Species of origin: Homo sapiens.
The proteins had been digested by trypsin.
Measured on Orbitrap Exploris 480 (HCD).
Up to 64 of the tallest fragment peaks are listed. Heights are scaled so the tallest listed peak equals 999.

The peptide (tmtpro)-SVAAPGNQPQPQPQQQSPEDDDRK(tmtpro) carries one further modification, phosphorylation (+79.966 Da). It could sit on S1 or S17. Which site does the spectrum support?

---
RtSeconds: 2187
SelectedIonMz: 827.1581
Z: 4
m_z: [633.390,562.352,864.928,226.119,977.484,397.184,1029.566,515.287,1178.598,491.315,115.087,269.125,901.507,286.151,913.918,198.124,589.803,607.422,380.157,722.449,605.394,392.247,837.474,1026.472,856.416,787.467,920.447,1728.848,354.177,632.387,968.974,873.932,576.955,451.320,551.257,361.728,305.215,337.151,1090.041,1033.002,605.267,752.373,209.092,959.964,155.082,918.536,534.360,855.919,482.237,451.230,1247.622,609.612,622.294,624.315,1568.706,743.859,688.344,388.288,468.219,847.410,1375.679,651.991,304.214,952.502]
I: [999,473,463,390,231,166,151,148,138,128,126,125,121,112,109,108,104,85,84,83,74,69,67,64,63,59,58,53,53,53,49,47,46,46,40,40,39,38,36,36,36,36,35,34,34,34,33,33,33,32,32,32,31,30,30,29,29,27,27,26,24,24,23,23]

(tmtpro)-SVAAPGNQPQPQPQQQS(ph)PEDDDRK(tmtpro), with S17 as the site. The signal assigned to b_3 at 562.352, b_4 at 633.390 and b_8 at 1029.566 is compatible with S17 and not with S1.

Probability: 99%
Fragment matches: internal-PG = 155.082, internal-QP-CO = 198.124, internal-QP = 226.119, internal-PGN = 269.125, y_2++ = 304.214, tag ion = 305.215, internal-QPQ = 354.177, y_3++ = 361.728, b_1 = 392.247, internal-PGNQ = 397.184, internal-QPQP = 451.230, y_1 = 451.320, internal-NQPQ = 468.219, internal-QPQQ = 482.237, b_2 = 491.315, a_3 = 534.360, b_3 = 562.352, y_7++ = 589.803, a_4 = 605.394, y_2 = 607.422, y_12+++ = 609.612, internal-PGNQPQ = 622.294, y_8-H3PO4++ = 624.315, b_4 = 633.390, y_9-H3PO4++ = 688.344, y_3 = 722.449, y_10-H3PO4++ = 752.373, b_6 = 787.467, y_4 = 837.474, y_12-H3PO4++ = 864.928, b_7 = 901.507, y_12++ = 913.918, y_5 = 952.502, y_14-H3PO4++ = 977.484, y_14++ = 1026.472, b_8 = 1029.566, y_16-H3PO4++ = 1090.041, y_7 = 1178.598, y_8-H3PO4 = 1247.622, y_9-H3PO4 = 1375.679, y_12-H3PO4 = 1728.848